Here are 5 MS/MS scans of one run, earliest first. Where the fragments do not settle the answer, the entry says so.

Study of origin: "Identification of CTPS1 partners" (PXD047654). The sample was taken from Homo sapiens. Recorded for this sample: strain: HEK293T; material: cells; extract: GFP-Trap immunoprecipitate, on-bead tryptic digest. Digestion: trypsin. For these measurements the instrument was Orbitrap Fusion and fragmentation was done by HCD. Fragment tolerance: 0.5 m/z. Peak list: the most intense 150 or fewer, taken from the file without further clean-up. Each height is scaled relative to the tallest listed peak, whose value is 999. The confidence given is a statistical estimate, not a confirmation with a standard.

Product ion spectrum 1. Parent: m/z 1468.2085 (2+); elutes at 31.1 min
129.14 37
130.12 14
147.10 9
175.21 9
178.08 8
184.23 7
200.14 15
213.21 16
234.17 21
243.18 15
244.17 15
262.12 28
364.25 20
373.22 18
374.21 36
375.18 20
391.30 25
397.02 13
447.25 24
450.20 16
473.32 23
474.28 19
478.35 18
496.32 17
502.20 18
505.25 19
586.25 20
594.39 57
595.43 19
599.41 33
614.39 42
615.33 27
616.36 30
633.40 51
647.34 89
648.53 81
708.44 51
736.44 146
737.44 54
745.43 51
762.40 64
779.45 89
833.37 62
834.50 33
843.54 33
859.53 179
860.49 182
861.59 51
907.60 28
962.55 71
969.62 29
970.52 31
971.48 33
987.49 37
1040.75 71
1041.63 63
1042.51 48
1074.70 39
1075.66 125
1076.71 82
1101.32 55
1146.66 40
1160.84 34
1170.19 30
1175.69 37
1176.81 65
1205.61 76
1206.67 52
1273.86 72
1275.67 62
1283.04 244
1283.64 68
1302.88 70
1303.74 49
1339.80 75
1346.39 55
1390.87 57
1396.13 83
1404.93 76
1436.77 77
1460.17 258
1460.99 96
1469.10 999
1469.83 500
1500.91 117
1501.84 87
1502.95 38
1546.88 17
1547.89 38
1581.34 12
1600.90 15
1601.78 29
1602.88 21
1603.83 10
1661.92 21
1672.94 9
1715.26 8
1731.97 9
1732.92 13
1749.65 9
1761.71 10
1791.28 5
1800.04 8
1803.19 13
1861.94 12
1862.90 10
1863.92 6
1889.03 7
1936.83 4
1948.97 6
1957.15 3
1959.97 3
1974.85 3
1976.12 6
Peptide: NFENKEAQ(deam)SSQATPVQTSQPDSSNIVK
Estimated probability: 0.50
Other candidates: NFENKEAQSSQATPVQTSQPDSSNIVK at M+1 [0.30]; NFENKEAQSSQ(deam)ATPVQTSQPDSSNIVK [0.05]; other [0.15]
Source protein: 5'-3' exoribonuclease 1 (XRN1, Q8IZH2)
Species: Homo sapiens
Neutral mass: 2934.402 Da
Labelled peaks under the best match: 147.10 y1; 473.32 y4; 647.34 y6; 859.53 y8; 987.49 y9; 1074.70 y10; 1175.69 y11; 1600.90 y15; 1800.04 y17; 262.12 b2; 391.30 b3; 505.25 b4; 633.40 b5; 833.37 b7; 962.55 b8; 1436.77 b13; 1861.94 b17; 1948.97 b18; 129.14 y1-H2O; 969.62 y9-H2O; 970.52 y9-NH3; 1957.15 y19-NH3; 373.22 b3-H2O; 374.21 b3-NH3; 616.36 b5-NH3; 234.17 a2; 1732.92 a16; 1460.17 parent-NH3 2+; 834.50 b7 isotope; 1862.90 b17 isotope

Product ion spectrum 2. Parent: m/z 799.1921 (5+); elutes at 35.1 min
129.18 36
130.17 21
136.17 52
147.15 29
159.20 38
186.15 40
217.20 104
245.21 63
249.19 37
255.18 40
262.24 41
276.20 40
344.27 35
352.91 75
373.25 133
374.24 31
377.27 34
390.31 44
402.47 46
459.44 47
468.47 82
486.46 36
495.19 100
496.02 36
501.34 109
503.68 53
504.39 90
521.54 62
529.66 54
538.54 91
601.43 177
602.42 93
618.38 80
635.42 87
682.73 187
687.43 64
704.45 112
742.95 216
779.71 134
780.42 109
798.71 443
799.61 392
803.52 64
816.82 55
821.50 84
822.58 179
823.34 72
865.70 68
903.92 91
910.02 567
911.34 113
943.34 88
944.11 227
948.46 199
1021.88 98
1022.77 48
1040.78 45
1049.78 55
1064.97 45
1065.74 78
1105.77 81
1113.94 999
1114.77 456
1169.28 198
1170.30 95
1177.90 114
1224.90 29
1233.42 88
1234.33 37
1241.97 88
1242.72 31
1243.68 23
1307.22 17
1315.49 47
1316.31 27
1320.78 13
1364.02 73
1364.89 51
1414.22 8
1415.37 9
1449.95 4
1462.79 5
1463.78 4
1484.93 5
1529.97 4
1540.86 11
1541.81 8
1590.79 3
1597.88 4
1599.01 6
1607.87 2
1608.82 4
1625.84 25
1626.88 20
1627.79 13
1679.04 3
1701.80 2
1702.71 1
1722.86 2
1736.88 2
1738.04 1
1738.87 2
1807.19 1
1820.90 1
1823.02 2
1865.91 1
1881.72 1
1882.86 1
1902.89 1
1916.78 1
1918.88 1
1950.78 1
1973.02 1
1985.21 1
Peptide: QHGVNVSVNASATPFQQPSGYGSHGYNTGRKYPPPYK at M+1
Estimated probability: 0.95
Other candidates: none close
Source protein: Isoform 2 of Ubiquitin-associated protein 2-like (UBAP2L, Q14157-1)
Species: Homo sapiens
Neutral mass: 3990.924 Da (M+1 peak)
Labelled peaks: 147.15 y1; 504.39 y4; 601.43 y5; 911.34 y16 2+; 1021.88 y18 2+; 1064.97 y19 2+; 1177.90 y21 2+; 1241.97 y22 2+; 1315.49 y23 2+; 1364.02 y24 2+; 943.34 y25 3+; 1242.72 y35 3+; 635.42 b6; 821.50 b8; 468.47 b9 2+; 503.68 b10 2+; 129.18 y1-H2O; 390.31 y3-NH3; 249.19 b2-NH3; 618.38 b6-NH3; 803.52 b8-H2O; 704.45 b7-H2O or y19-H2O 3+; 779.71 y21-H2O 3+ or y21-NH3 3+; 1105.77 y9 or b22-NH3 2+; 1113.94 b22 2+ or y20 2+; 136.17 Y immonium; 602.42 y5 isotope

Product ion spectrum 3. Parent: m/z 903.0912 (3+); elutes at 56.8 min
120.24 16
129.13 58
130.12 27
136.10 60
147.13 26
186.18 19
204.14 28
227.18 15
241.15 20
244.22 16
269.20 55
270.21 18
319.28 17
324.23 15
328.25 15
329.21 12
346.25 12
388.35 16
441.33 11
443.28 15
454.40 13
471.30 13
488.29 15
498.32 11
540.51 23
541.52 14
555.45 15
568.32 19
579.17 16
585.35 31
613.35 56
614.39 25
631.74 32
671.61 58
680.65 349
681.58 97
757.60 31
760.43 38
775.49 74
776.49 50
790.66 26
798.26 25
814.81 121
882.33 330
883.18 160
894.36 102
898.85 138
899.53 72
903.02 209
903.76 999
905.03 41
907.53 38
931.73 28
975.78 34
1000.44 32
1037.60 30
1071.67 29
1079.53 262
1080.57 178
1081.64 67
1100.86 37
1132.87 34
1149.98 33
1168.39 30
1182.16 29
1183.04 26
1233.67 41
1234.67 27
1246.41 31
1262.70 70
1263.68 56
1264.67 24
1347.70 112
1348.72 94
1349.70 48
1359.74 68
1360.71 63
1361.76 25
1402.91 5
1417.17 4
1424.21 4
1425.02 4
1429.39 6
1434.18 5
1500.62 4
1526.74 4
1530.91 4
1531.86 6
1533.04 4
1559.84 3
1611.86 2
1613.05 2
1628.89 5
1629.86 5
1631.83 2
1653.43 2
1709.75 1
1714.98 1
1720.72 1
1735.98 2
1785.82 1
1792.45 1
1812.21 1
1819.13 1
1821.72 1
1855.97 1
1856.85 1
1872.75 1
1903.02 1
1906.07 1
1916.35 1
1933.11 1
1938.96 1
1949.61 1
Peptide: NGRLGDFFGDPGNPPEFNPSGSKDGK at M+1
Estimated probability: 0.95
Other candidates: none close
Source protein: General transcription factor IIH subunit 3 (GTF2H3, Q13889)
Species: Homo sapiens
Neutral mass: 2706.252 Da (M+1 peak)
Labelled peaks: 147.13 y1; 204.14 y2; 319.28 y3; 775.49 y8; 388.35 y8 2+; 1262.70 y12; 631.74 y12 2+; 1359.74 y13; 680.65 y13 2+; 814.81 y16 2+; 328.25 b3; 441.33 b4; 498.32 b5; 613.35 b6; 760.43 b7; 907.53 b8; 454.40 b8 2+; 1079.53 b10; 540.51 b10 2+; 1233.67 b12; 1347.70 b13; 129.13 y1-H2O; 186.18 y2-H2O; 671.61 y13-H2O 2+; 585.35 a6; 120.24 F immonium; 614.39 b6 isotope; 1080.57 b10 isotope; 1234.67 b12 isotope; 1263.68 y12 isotope; 1348.72 b13 isotope; 1360.71 y13 isotope

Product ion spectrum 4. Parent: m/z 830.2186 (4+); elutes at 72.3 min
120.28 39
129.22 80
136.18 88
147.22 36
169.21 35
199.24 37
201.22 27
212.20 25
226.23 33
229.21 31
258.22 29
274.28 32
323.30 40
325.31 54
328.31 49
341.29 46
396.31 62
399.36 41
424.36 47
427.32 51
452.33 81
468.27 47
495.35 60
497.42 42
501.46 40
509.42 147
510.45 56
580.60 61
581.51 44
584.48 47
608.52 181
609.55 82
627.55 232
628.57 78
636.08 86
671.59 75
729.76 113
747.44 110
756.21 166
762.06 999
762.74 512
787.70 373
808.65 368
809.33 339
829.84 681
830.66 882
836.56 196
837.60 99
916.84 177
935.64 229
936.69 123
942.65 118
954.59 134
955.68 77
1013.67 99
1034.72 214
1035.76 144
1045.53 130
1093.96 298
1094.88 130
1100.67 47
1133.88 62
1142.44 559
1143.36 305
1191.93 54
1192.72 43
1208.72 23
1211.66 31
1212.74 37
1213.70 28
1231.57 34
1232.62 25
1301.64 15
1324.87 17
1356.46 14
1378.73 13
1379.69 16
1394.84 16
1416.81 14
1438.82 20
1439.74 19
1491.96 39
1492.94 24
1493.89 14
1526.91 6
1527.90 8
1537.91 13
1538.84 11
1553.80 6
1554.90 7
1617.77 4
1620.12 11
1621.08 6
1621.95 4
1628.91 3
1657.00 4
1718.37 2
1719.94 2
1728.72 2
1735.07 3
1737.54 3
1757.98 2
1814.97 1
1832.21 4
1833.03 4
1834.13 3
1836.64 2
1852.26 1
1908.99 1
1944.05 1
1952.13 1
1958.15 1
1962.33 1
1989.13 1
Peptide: VPVQALPMVVPPQEPDKPPANVATTLPIRNK at M+1
Estimated probability: 0.98
Other candidates: none close
Source protein: Ankyrin repeat domain-containing protein 17 (ANKRD17, O75179)
Species: Homo sapiens
Neutral mass: 3316.845 Da (M+1 peak)
Labelled peaks: 147.22 y1; 627.55 y5; 942.65 y8; 1013.67 y9; 1491.96 y14; 1735.07 y16; 916.84 y17 2+; 1045.53 y19 2+; 1093.96 y20 2+; 729.76 y20 3+; 1142.44 y21 2+; 762.06 y21 3+; 1191.93 y22 2+; 424.36 b4; 495.35 b5; 608.52 b6; 836.56 b8; 935.64 b9; 1034.72 b10; 129.22 y1-H2O; 399.36 y3-H2O; 1208.72 y11-H2O; 169.21 a2; 396.31 a4; 808.65 a8; 756.21 y21-H2O 3+ or y21-NH3 3+; 609.55 b6 isotope; 628.57 y5 isotope; 837.60 b8 isotope; 936.69 b9 isotope; 1035.76 b10 isotope; 1492.94 y14 isotope

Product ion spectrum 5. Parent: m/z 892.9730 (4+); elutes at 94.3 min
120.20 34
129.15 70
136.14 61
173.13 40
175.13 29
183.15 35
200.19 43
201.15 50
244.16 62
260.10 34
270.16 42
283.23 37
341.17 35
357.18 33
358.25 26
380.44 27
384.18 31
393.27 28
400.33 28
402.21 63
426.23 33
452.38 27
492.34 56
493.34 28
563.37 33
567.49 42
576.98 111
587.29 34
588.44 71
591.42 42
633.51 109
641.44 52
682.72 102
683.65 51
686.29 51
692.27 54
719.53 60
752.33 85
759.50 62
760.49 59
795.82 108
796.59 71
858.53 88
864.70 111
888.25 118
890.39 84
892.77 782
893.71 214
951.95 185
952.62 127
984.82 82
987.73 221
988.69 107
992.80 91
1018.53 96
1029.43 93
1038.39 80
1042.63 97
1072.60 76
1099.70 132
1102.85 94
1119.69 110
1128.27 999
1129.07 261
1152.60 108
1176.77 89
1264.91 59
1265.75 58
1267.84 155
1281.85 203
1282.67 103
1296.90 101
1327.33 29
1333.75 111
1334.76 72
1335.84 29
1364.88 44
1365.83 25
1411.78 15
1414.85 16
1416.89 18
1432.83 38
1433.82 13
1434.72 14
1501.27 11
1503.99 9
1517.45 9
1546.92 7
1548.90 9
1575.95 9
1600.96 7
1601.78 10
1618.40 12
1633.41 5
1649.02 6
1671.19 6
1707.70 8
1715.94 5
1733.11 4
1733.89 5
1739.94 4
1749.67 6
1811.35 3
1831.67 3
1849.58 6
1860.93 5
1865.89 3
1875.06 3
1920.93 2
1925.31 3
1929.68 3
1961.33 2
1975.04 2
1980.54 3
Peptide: ISSVQFHPGAQIVMVAGLDNAVSLFQVDGKTNPK at M+1
Estimated probability: 0.98
Other candidates: none close
Source protein: U3 small nucleolar RNA-associated protein 18 homolog (UTP18, Q9Y5J1)
Species: Homo sapiens
Neutral mass: 3567.863 Da (M+1 peak)
Labelled peaks: 244.16 y2; 587.29 y5; 759.50 y7; 380.44 y7 2+; 858.53 y8; 567.49 y10 2+; 1333.75 y12; 1432.83 y13; 752.33 y14 2+; 951.95 y18 2+; 987.73 y19 2+; 1102.85 y21 2+; 1018.53 y29 3+; 201.15 b2; 400.33 b7 2+; 576.98 b11 2+; 633.51 b12 2+; 1364.88 b13; 682.72 b13 2+; 129.15 y1-H2O; 341.17 y3-NH3; 183.15 b2-H2O; 270.16 b3-H2O; 173.13 a2; 260.10 a3; 888.25 parent-H2O 4+; 120.20 F immonium; 1334.76 y12 isotope; 1365.83 b13 isotope; 1433.82 y13 isotope